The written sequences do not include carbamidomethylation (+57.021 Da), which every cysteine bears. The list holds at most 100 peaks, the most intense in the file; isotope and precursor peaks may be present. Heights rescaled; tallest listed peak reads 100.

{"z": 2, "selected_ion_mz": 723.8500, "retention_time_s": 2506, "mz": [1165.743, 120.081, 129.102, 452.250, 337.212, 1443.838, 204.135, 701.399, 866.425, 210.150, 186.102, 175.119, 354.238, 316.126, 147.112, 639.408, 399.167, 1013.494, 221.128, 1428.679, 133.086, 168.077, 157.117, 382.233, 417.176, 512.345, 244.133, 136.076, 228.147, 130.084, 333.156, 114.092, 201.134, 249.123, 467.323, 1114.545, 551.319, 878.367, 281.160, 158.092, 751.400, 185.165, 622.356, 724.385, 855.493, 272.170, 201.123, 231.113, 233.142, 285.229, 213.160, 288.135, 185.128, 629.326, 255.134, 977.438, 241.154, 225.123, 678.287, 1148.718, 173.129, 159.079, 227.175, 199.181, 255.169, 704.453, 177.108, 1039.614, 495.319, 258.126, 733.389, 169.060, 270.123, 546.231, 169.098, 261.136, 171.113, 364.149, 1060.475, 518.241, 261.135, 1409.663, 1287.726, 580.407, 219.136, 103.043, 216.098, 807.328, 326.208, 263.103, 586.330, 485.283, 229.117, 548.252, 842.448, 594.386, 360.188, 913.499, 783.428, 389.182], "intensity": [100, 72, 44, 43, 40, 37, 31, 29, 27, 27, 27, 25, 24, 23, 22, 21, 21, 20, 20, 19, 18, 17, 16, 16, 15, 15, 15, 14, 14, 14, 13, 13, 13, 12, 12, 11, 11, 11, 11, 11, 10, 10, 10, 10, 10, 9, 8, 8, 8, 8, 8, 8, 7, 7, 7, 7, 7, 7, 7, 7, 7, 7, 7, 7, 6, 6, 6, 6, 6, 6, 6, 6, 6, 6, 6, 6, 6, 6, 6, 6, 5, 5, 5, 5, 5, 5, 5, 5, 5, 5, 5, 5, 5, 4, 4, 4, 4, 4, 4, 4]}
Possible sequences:
* QGFTFDEAVTFGK 0.99
Mods: none; Formula: C67H95N15O21; Calculated monoisotopic mass: 1445.6827 Da; Precursor error: +1.9 ppm; Bond coverage: 9 of 12; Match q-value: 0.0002; Observed mass: 1445.685 Da; Order not shown by the fragments: Q1-F3, T10-F11
Peak labels: 120.08 = imm(F) | 129.10 = y1-H2O | 130.08 = y1-NH3 | 147.11 = y1 | 158.09 = a2 | 168.08 = b2-H2O | 169.06 = b2-NH3 | 204.14 = y2 | 316.13 = b3-NH3 | 333.16 = b3 | 364.15 = int TFD | 417.18 = b4-NH3 | 452.25 = y4 | 551.32 = y5 | 622.36 = y6 | 678.29 = b6-H2O | 733.39 = y7-H2O | 751.40 = y7 | 807.33 = b7-H2O | 866.43 = y8 | 878.37 = b8-H2O | 977.44 = b9-H2O | 1013.49 = y9 | 1114.55 = y10

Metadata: Recorded for this sample: organism: Physcomitrella patens. The protein sample was treated with trypsin for digestion. The instrument was Q Exactive.